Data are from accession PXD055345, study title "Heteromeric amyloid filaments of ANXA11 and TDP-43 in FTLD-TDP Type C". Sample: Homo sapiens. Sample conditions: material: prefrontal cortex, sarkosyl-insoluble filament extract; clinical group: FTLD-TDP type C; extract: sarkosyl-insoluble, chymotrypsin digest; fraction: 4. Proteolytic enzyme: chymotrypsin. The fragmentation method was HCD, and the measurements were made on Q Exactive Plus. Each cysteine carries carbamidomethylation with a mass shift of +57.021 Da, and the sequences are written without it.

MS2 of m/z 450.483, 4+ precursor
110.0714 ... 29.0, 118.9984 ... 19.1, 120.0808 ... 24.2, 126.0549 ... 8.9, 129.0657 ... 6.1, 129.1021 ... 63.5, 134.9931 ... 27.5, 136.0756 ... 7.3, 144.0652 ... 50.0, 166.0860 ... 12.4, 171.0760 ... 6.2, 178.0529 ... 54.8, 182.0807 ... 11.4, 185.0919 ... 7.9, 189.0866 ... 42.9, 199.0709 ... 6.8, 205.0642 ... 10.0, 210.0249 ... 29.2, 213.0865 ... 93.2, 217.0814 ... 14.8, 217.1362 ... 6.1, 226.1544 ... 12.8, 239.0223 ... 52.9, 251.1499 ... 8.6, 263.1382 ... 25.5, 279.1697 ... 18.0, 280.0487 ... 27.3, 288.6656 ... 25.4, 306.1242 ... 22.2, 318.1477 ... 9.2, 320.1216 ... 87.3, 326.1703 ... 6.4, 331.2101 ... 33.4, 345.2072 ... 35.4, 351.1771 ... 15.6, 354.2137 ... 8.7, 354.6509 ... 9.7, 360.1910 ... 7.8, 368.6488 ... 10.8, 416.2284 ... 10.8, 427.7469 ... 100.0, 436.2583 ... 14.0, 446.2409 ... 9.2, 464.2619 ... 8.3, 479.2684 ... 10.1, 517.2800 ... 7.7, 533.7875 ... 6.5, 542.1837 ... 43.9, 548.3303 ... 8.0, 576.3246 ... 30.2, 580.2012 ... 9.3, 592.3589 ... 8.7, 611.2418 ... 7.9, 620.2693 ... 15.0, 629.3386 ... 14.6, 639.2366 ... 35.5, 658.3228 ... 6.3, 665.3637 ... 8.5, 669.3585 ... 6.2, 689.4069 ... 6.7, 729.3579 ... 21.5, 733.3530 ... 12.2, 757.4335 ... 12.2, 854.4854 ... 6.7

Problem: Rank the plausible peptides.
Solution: DTAKGM[Oxidation]LPDPKNVHIF
Confidence: 99%

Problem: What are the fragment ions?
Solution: y7 2+ 427.7469, a2 189.0866, int. PKNVH 576.3246, immonium H 110.0714, immonium F 120.0808, y2 279.1697, int. NVH 351.1771, b6 620.2693, b2 217.0814, y5 629.3386, y1 166.0860, b7 733.3530, y6 757.4335, y3 416.2284, int. KNVH 479.2684, int. KGM[Oxidation]L 446.2409, int. GM[Oxidation]L 318.1477, int. NVHI 464.2619, b2-H2O 199.0709, int. PKNVHI 689.4069, y7 854.4854, y9 2+ 533.7875, int. LPD 326.1703, b7-CH4SO 669.3585

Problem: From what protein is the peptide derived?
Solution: ADP/ATP translocase 1 (SLC25A4, P12235), residues 196 to 211.

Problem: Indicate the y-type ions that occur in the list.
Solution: y1, y2, y3, y5, y6, y7 and y9.

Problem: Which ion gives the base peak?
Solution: The identity of the m/z 427.7469 peak is y7 2+: the last 7 residues (PKNVHIF), charge 2+.